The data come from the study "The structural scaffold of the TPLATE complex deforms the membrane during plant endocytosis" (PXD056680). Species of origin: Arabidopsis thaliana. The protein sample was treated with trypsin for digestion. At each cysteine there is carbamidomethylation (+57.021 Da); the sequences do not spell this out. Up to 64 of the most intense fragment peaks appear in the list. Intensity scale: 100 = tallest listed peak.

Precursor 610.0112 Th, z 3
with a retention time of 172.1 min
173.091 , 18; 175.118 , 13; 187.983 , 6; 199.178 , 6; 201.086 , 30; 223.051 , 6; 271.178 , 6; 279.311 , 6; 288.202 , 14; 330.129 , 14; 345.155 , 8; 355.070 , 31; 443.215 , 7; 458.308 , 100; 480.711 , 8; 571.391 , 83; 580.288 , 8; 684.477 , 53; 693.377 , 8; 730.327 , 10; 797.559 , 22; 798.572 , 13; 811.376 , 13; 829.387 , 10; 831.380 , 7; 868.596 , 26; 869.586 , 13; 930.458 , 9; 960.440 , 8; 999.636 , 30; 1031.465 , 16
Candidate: AEEIADTVMALILGLLR
Chance of being right: 99%
Modifications: none
Elemental formula: C81H142N20O25S
Calculated mass: 1827.0176 Da
Identified fragments: 173.091 -> a2 | 175.118 -> y1 | 201.086 -> b2 | 271.178 -> y2-NH3 | 288.202 -> y2 | 330.129 -> b3 | 443.215 -> b4 | 458.308 -> y4 | 571.391 -> y5 | 684.477 -> y6 | 730.327 -> b7 | 797.559 -> y7 | 811.376 -> b8-H2O | 829.387 -> b8 | 868.596 -> y8 | 960.440 -> b9 | 999.636 -> y9 | 1031.465 -> b10